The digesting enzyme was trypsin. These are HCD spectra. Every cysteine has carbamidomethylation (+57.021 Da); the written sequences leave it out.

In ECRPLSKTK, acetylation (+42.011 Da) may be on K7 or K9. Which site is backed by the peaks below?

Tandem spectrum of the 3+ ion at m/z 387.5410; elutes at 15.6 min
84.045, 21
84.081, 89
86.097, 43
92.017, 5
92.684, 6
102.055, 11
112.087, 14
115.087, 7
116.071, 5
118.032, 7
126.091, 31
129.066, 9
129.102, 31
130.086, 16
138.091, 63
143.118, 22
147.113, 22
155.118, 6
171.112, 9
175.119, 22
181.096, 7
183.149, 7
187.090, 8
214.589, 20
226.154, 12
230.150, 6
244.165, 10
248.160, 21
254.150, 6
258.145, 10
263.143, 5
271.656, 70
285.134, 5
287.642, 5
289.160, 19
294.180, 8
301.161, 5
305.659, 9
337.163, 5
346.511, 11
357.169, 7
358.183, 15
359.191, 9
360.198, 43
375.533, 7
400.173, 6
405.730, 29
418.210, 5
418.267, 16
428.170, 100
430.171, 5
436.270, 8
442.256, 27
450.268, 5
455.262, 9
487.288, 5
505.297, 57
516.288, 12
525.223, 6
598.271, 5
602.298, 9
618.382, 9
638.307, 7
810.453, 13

Take y1 at 147.113 and y2 at 248.160: this evidence fits K7 and not K9. The modified residue is K7: ECRPLSK[Acetyl]TK.

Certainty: 0.90
Peak identities:
84.045	immonium E-H2O
84.081	immonium K-NH3
86.097	immonium L/I
102.055	a1
112.087	immonium R-NH3
116.071	y2-NH3^2+
126.091	immonium K(ac)-NH3
129.102	y1-H2O
130.086	y1-NH3
143.118	immonium K(ac)
147.113	y1
214.589	b3-H2O^2+
230.150	y2-H2O
248.160	y2
359.191	internal-SK[Acetyl]T
418.267	y3
428.170	b3-H2O
436.270	y7^2+
487.288	y4-H2O
505.297	y4
516.288	y8^2+
525.223	b4-H2O
618.382	y5
638.307	b5-H2O